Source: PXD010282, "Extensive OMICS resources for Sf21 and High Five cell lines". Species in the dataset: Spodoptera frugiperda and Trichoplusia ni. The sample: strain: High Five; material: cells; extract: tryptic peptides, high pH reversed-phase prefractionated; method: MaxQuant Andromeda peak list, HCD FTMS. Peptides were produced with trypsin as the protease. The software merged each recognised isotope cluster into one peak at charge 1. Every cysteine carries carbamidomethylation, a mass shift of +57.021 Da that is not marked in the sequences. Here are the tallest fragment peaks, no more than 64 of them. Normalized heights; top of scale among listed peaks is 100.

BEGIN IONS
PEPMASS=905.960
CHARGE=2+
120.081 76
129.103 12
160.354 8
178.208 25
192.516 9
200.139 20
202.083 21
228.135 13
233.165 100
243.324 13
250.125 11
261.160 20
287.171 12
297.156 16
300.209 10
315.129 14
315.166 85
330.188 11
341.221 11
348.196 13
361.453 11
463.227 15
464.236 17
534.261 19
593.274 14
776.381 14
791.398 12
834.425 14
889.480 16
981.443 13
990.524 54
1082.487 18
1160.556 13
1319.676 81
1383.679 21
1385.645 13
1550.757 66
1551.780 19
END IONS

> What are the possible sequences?
NSLISTLTM[Oxidation]QLETSEK
Confidence in the match: near certain
Alternatives: none

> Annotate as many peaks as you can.
y1-H2O (129.10); b2 (202.08); a3 (287.17); b3-H2O (297.16); b3 (315.17); y4 (464.24); y5 (593.27); y7 (834.43); y8 (981.44); y9 (1082.49); y12-CH4SO (1319.68); y12 (1383.68)

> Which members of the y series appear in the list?
y4, y5, y7, y8, y9 and y12.

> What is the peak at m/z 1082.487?
m/z 1082.487 corresponds to y9, i.e. the last 9 residues (TMQLETSEK), charge 1+.

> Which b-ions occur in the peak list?
b2 and b3.

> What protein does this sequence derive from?
Thyroid receptor-interacting protein 11-like isoform X1 (LOC113505488, A0A7E5WV30, Trichoplusia ni), residues 897 to 912.